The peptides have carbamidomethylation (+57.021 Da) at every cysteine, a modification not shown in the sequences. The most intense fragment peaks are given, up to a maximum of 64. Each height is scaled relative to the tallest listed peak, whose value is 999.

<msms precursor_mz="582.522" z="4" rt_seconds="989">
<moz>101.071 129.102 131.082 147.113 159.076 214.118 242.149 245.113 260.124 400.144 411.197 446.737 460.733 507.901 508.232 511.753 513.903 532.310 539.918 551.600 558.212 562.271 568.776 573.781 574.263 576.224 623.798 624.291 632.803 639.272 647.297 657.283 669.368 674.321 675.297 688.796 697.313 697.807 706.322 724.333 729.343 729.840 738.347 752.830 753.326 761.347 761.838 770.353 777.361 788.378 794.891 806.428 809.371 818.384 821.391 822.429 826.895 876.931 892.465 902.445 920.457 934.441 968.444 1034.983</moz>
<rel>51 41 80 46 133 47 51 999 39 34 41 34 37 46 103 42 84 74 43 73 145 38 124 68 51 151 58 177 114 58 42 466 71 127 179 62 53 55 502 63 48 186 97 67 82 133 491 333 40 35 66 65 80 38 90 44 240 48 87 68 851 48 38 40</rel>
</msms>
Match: TGTGGSDVLQM(ox)QNSEHHGQSIK
Estimated probability: 99%
Not ruled out: none
Mods: oxidation on M11; Formula: C93H151N31O37S; Observed mass: 2326.059 Da
Peak labels:
- immonium Q, 101.071
- y1-H2O+, 129.102
- a2+, 131.082
- y1+, 147.113
- b2+, 159.076
- internal LQ, 242.149
- b3+, 260.124
- y9++, 511.753
- y13+++, 513.903
- y5+, 532.310
- y14+++, 551.600
- b7-H2O+, 558.212
- y10++, 568.776
- b7+, 576.224
- y11-H2O++, 623.798
- y11-NH3++, 624.291
- y11++, 632.803
- a8+, 647.297
- b8-H2O+, 657.283
- y6+, 669.368
- y12-CH4SO++, 674.321
- b8+, 675.297
- y12-H2O++, 697.313
- y12-NH3++, 697.807
- y12++, 706.322
- y13-CH4SO++, 738.347
- y13-H2O++, 761.347
- y13-NH3++, 761.838
- y13++, 770.353
- b9+, 788.378
- y14-CH4SO++, 794.891
- y7+, 806.428
- y14-NH3++, 818.384
- y14++, 826.895
- y17-H2O++, 968.444

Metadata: Conditions of this sample: run type: standard; material: synthetic tryptic peptide pool. Instrument: Orbitrap Fusion ETD; fragmentation: HCD. These are synthetic peptides, not a digest.